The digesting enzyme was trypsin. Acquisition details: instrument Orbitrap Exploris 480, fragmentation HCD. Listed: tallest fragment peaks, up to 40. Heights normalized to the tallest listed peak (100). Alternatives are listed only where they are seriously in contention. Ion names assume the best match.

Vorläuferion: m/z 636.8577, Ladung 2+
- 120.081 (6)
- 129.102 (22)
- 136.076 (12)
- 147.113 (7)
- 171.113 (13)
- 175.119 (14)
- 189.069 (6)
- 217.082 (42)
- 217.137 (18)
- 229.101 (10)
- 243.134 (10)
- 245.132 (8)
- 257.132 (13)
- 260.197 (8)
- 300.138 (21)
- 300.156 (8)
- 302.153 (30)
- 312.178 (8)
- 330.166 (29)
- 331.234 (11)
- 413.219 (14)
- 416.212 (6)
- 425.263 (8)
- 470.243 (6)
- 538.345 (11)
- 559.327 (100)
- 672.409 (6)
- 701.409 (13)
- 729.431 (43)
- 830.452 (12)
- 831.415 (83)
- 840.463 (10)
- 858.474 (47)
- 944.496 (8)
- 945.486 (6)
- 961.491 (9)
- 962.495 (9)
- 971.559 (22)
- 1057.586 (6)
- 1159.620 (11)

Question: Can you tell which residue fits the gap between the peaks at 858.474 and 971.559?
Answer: The interval measures 113.085 and matches leucine or isoleucine (L/I), residue mass 113.084.

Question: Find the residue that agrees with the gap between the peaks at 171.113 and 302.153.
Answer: Delta = 131.040; match: methionine (M) (residue mass 131.040).

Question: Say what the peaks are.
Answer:
  147.113 y_1 +K
  260.197 y_2 +L
  331.234 y_3 +A
  559.327 y_5 +PM
  672.409 y_6 +I
  729.431 y_7 +G
  858.474 y_8 +E
  971.559 y_9 +L
  1159.620 y_11 +GM
  171.113 b_2 +LG
  302.153 b_3 +M
  129.102 y_1-H2O
  840.463 y_8-H2O
  189.069 internal GM
  217.137 internal ML-CO
  229.101 internal PM
  243.134 internal LE
  245.132 internal ML
  300.138 internal PMA
  300.156 internal LEG
  413.219 internal IPMA

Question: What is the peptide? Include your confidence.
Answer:
- LGMLEGIPMALK (99%)